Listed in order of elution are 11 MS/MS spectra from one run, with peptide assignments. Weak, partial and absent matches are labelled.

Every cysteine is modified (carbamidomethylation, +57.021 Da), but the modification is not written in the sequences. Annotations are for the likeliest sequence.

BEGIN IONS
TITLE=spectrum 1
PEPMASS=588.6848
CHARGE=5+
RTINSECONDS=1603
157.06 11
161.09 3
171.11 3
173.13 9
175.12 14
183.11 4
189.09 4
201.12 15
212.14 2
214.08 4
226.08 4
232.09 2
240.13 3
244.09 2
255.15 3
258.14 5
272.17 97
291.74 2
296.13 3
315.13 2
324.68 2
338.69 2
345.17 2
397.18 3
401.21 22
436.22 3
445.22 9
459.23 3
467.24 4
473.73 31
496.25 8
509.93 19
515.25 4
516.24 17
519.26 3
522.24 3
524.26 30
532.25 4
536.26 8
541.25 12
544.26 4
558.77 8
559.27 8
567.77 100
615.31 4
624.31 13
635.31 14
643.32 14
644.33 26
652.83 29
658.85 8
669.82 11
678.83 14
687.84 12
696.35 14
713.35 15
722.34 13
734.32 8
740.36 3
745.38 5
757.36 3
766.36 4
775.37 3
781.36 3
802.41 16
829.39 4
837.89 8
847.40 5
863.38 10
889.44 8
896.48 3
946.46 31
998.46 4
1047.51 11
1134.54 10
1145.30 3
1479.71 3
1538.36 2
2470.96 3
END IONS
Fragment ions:
| m/z | ion |
|---|---|
| 175.12 | y_1+ |
| 272.17 | y_2+ |
| 401.21 | y_3+ |
| 516.24 | y_4+ |
| 644.33 | y_5+ |
| 745.38 | y_6+ |
| 802.41 | y_7+ |
| 889.44 | y_8+ |
| 445.22 | y_8++ |
| 946.46 | y_9+ |
| 473.73 | y_9++ |
| 1047.51 | y_10+ |
| 524.26 | y_10++ |
| 1134.54 | y_11+ |
| 567.77 | y_11++ |
| 624.31 | y_12++ |
| 652.83 | y_13++ |
| 696.35 | y_14++ |
| 766.36 | y_24+++ |
| 201.12 | b_2+ |
| 258.14 | b_3+ |
| 496.25 | b_5+ |
| 643.32 | b_6+ |
| 687.84 | b_14++ |
| 713.35 | b_23+++ |
| 255.15 | y_2-NH3+ |
| 436.22 | y_8-H2O++ |
| 515.25 | y_10-H2O++ |
| 558.77 | y_11-H2O++ |
| 559.27 | y_11-NH3++ |
| 615.31 | y_12-H2O++ |
| 183.11 | b_2-H2O+ |
| 240.13 | b_3-H2O+ |
| 635.31 | b_13-H2O++ |
| 678.83 | b_14-H2O++ |
| 722.34 | b_15-H2O++ |
| 837.89 | b_18-H2O++ |
| 173.13 | a_2+ |
| 161.09 | internal ST-CO |
| 171.11 | internal GL |
| 189.09 | internal ST |
| 214.08 | internal SGS-H2O |
| 232.09 | internal SGS |
| 296.13 | internal GTH |
| 345.17 | internal TKD |
| 397.18 | internal TGTH |
Suggested sequence: VTGTHFKPSTSGSSSSSGLSTGSGTKDEPR
Estimated confidence: 99%
Alternatives: n/a
Elemental formula: C120H195N37O49
Explained intensity: 81%
Protein's organism: Salmo salar
Observed mass: 2938.388 Da

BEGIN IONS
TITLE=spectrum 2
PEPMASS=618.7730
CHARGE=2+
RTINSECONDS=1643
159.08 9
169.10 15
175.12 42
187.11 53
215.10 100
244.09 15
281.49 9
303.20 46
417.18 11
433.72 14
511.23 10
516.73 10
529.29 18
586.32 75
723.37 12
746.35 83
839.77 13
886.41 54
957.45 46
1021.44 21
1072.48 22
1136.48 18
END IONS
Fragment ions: none made
Suggested sequence: none found
Observed mass: 1235.531 Da

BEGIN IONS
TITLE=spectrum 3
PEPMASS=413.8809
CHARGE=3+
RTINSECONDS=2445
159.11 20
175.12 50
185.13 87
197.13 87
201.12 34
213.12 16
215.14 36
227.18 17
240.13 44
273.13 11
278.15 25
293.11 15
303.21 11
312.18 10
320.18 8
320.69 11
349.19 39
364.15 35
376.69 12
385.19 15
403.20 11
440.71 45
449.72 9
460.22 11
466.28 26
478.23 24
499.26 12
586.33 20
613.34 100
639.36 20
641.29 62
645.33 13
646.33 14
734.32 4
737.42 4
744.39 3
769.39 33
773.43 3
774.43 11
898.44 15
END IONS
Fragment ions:
| m/z | ion |
|---|---|
| 278.15 | y_2+ |
| 349.19 | y_3+ |
| 478.23 | y_4+ |
| 641.29 | y_5+ |
| 769.39 | y_6+ |
| 385.19 | y_6++ |
| 898.44 | y_7+ |
| 449.72 | y_7++ |
| 499.26 | y_8++ |
| 460.22 | y_4-H2O+ |
| 376.69 | y_6-NH3++ |
| 440.71 | y_7-H2O++ |
| 744.39 | b_6-H2O+ |
| 215.14 | a_2+ |
| 364.15 | internal YEA |
Suggested sequence: ELVEKYEAMK
Estimated confidence: 99%
Alternatives: n/a
Elemental formula: C55H90N12O18S
Explained intensity: 37%
Observed mass: 1238.621 Da

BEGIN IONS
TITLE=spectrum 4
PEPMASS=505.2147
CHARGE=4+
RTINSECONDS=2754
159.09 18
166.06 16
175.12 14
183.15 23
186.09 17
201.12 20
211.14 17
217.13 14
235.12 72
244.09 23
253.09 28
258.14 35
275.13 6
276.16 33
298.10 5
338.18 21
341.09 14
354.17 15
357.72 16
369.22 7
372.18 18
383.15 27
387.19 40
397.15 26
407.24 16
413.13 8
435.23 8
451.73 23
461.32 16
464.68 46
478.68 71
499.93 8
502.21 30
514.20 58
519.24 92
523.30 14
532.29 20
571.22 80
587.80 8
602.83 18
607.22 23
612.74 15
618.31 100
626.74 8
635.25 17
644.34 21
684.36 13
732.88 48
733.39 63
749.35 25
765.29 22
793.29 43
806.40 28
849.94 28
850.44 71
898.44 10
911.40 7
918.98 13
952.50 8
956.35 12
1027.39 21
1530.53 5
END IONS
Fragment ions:
| m/z | ion |
|---|---|
| 276.16 | y_2+ |
| 519.24 | y_4+ |
| 618.31 | y_5+ |
| 749.35 | y_6+ |
| 253.09 | b_2+ |
| 413.13 | b_3+ |
| 607.22 | b_5+ |
| 793.29 | b_6+ |
| 397.15 | b_6++ |
| 956.35 | b_7+ |
| 478.68 | b_7++ |
| 1027.39 | b_8+ |
| 514.20 | b_8++ |
| 571.22 | b_9++ |
| 635.25 | b_11++ |
| 258.14 | y_2-H2O+ |
| 387.19 | y_3-H2O+ |
| 502.21 | y_4-NH3+ |
| 626.74 | b_11-NH3++ |
| 765.29 | a_6+ |
| 186.09 | internal AN |
| 244.09 | internal NE |
| 298.10 | internal HC |
| 159.09 | Imm-W |
Suggested sequence: DHCHGWYANAGMVNEEK
Estimated confidence: 99%
Alternatives: n/a
Elemental formula: C85H120N26O28S2
Explained intensity: 51%
Protein's organism: Salmo salar
Observed mass: 2016.830 Da

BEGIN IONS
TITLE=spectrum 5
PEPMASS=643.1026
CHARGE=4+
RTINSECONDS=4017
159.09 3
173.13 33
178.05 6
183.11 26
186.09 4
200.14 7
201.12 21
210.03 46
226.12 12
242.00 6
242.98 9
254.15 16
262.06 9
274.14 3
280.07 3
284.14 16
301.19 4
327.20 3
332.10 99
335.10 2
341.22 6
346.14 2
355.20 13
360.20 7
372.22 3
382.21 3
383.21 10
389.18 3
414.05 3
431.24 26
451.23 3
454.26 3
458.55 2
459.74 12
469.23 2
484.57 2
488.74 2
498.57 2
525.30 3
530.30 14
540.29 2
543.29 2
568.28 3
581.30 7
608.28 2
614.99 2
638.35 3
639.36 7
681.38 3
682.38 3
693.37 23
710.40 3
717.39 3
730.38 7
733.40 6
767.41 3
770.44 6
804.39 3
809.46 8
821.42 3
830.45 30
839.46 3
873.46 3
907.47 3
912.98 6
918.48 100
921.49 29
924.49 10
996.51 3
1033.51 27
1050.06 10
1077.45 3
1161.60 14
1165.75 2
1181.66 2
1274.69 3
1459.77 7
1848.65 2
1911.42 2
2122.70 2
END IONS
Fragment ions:
| m/z | ion |
|---|---|
| 360.20 | y_3+ |
| 431.24 | y_4+ |
| 530.30 | y_5+ |
| 693.37 | y_6+ |
| 821.42 | y_7+ |
| 918.48 | y_8+ |
| 459.74 | y_8++ |
| 1033.51 | y_9+ |
| 1161.60 | y_10+ |
| 581.30 | y_10++ |
| 1274.69 | y_11+ |
| 1459.77 | y_13+ |
| 730.38 | y_13++ |
| 921.49 | y_16++ |
| 201.12 | b_2+ |
| 1181.66 | b_12+ |
| 451.23 | y_8-NH3++ |
| 912.98 | y_16-NH3++ |
| 183.11 | b_2-H2O+ |
| 254.15 | b_3-H2O+ |
| 355.20 | b_4-H2O+ |
| 639.36 | b_13-H2O++ |
| 173.13 | a_2+ |
| 186.09 | internal AN |
| 200.14 | internal AK |
| 226.12 | internal PQ |
| 274.14 | internal TAT |
| 284.14 | internal PW |
| 383.21 | internal PWV |
| 389.18 | internal PQY |
| 568.28 | internal PWVAN |
| 159.09 | Imm-W |
Suggested sequence: VTATVGAKPWVANLKDPQYVAGQR
Estimated confidence: 99%
Alternatives: n/a
Elemental formula: C116H185N33O33
Explained intensity: 58%
Protein's organism: Salmo salar
Observed mass: 2568.381 Da

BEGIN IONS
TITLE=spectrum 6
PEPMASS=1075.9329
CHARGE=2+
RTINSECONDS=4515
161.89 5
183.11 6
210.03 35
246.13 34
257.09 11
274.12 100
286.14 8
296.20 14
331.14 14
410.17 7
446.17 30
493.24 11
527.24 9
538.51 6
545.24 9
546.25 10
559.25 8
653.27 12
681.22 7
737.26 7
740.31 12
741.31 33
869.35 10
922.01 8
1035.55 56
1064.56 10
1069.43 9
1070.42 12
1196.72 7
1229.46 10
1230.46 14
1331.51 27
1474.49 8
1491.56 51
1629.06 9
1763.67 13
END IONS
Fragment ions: none made
Suggested sequence: not identified
Observed mass: 2149.851 Da

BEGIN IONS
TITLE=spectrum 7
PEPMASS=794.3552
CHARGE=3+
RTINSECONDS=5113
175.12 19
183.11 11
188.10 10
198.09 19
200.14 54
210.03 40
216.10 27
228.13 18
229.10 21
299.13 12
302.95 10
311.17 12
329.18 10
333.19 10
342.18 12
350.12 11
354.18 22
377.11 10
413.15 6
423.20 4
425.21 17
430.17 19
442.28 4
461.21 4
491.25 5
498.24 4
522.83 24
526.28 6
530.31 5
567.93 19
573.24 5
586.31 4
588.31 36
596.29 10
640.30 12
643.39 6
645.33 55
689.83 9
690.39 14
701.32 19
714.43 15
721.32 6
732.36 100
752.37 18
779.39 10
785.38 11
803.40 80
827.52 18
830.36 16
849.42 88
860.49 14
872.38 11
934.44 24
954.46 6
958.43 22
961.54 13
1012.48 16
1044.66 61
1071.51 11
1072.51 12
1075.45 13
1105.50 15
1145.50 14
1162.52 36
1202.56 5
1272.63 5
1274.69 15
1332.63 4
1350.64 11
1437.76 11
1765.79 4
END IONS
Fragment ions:
| m/z | ion |
|---|---|
| 175.12 | y_1+ |
| 333.19 | y_3+ |
| 491.25 | y_5+ |
| 588.31 | y_6+ |
| 645.33 | y_7+ |
| 732.36 | y_8+ |
| 803.40 | y_9+ |
| 934.44 | y_10+ |
| 1105.50 | y_12+ |
| 1162.52 | y_13+ |
| 1332.63 | y_15+ |
| 216.10 | b_2+ |
| 329.18 | b_3+ |
| 785.38 | y_9-H2O+ |
| 1145.50 | y_13-NH3+ |
| 198.09 | b_2-H2O+ |
| 311.17 | b_3-H2O+ |
| 872.38 | b_8-NH3+ |
| 188.10 | a_2+ |
| 228.13 | internal GLG |
| 299.13 | internal SGPG |
| 377.11 | internal SEC |
Suggested sequence: NTISECLACGLGGNMASGPGTSAR
Estimated confidence: 90%
Alternatives: n/a
Elemental formula: C93H157N31O36S3
Explained intensity: 41%
Protein's organism: Salmo salar
Observed mass: 2380.044 Da

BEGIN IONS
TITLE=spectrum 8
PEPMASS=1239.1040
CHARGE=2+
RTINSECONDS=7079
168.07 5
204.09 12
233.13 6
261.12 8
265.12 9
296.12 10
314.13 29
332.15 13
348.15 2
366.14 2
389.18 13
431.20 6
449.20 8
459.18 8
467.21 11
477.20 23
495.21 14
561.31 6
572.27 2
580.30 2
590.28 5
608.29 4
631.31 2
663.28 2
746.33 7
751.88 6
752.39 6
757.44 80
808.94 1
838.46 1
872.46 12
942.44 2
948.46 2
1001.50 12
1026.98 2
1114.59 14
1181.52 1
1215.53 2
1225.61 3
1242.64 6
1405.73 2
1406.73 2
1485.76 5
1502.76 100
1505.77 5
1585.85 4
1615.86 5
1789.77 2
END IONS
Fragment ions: none made
Suggested sequence: no reliable match
Observed mass: 2476.193 Da

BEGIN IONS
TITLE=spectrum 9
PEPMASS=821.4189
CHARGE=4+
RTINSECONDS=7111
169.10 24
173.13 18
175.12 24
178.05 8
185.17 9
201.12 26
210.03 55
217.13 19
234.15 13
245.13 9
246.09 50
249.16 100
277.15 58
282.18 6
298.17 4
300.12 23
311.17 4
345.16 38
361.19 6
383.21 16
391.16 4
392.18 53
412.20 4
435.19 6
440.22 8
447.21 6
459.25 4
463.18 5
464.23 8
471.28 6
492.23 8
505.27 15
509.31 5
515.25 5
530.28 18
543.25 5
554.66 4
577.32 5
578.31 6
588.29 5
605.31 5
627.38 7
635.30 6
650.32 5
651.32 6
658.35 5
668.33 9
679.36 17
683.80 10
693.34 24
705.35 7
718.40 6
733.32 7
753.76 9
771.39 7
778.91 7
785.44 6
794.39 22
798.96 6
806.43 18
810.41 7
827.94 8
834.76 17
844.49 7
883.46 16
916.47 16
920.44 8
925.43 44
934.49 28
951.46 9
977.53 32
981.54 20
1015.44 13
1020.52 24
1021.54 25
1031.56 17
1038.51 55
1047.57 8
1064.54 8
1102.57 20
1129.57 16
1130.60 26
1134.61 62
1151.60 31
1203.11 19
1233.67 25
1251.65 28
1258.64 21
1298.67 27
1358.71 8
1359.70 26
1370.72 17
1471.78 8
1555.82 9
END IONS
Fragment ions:
| m/z | ion |
|---|---|
| 175.12 | y_1+ |
| 383.21 | y_3+ |
| 530.28 | y_4+ |
| 693.34 | y_5+ |
| 806.43 | y_6+ |
| 934.49 | y_7+ |
| 1047.57 | y_8+ |
| 1134.61 | y_9+ |
| 1233.67 | y_10+ |
| 1370.72 | y_11+ |
| 1555.82 | y_13+ |
| 827.94 | y_14++ |
| 1020.52 | y_18++ |
| 1203.11 | y_21++ |
| 1251.65 | y_22++ |
| 834.76 | y_22+++ |
| 277.15 | b_2+ |
| 440.22 | b_3+ |
| 668.33 | b_5+ |
| 883.46 | y_15-NH3++ |
| 650.32 | b_5-H2O+ |
| 249.16 | a_2+ |
| 298.17 | internal LPS |
| 300.12 | internal PSD |
| 392.18 | internal YID |
| 463.18 | internal PSDY |
| 505.27 | internal LYID |
Suggested sequence: YLYIDLPSDYSGLQVGQHVSIQIYFHAR
Estimated confidence: 99%
Alternatives: n/a
Elemental formula: C153H224N38O43
Explained intensity: 40%
Protein's organism: Salmo salar
Observed mass: 3281.646 Da

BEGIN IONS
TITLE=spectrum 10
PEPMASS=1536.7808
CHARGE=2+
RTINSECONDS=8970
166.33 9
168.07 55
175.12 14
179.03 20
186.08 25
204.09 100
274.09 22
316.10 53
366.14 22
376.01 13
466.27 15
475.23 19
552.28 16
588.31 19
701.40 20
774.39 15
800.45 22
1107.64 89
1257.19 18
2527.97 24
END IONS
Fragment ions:
| m/z | ion |
|---|---|
| 175.12 | y_1+ |
| 475.23 | y_4+ |
| 1107.64 | y_10+ |
| 588.31 | b_6+ |
| 701.40 | b_7+ |
| 800.45 | b_8+ |
Suggested sequence: TLTGNTIVFGFGGTYECFPPLVLIGNER
Estimated confidence: 60%
Alternatives: something else, probability 40%
Observed mass: 3071.547 Da

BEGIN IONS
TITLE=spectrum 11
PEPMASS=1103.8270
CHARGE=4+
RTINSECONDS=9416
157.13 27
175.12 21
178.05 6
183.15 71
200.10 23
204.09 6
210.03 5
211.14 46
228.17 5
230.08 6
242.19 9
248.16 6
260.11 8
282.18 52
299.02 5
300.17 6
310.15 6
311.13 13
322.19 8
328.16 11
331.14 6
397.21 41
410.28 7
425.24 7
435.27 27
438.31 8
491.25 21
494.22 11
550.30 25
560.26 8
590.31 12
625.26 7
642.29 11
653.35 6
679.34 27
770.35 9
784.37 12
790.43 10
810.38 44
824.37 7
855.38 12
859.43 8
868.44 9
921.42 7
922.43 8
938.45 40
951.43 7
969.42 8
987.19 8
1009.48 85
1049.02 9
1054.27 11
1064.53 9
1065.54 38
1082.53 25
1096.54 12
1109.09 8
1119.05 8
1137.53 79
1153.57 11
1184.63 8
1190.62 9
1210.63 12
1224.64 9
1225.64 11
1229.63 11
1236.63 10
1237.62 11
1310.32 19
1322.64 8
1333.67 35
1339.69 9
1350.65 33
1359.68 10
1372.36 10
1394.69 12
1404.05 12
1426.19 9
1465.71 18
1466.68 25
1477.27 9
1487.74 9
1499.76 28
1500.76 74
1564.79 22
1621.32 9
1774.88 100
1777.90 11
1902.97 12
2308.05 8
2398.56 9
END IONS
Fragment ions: none made
Suggested sequence: no confident match
Observed mass: 4411.279 Da

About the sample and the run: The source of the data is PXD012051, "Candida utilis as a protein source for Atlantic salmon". Sample from Salmo salar. The sample: material: blood plasma. Peptides were produced with trypsin as the protease. Instrument of acquisition: Q Exactive.